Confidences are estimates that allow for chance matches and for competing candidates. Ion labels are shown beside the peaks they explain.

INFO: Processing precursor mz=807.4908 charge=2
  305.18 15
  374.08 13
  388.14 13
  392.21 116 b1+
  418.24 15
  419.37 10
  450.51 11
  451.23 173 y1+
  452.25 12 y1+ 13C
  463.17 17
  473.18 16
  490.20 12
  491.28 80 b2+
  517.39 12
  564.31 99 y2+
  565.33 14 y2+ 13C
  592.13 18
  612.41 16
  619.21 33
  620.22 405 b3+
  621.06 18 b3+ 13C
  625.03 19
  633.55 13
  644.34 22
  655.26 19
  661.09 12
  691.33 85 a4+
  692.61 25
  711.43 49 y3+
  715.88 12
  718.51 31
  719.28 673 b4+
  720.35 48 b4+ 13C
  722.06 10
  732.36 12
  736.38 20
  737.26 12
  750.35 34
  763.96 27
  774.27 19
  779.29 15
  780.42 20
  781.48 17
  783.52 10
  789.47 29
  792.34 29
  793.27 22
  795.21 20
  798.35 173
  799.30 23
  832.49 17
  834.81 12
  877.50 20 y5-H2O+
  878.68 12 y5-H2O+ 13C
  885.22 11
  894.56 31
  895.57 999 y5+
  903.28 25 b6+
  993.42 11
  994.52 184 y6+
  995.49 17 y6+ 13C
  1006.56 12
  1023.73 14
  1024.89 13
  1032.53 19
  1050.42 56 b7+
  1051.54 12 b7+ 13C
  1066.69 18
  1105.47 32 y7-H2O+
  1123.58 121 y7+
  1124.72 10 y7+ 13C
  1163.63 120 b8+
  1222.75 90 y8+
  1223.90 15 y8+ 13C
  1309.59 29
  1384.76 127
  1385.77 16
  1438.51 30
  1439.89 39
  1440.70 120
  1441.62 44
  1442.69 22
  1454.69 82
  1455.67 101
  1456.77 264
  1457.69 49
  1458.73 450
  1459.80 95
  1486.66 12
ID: [TMTpro]-SVEVPSFLK[TMTpro] - 99%
Elemental formula: C63[13C]14H126N12[15N]4O20; Mass error: -0.9 ppm; Cleavages seen: 7 of 8; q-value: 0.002; Protein: Isoform 10 of Sorbin and SH3 domain-containing protein 2 (SORBS2, O94875-10); Location: 88-96; Species: Homo sapiens; Neutral mass: 1612.967 Da

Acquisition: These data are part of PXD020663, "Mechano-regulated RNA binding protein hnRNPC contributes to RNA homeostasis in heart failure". Sample from Homo sapiens. Cleaved with trypsin. MS2 spectra: CID, acquired on Orbitrap Fusion Lumos. Fragments were measured at unit resolution, so match them within 0.5 m/z.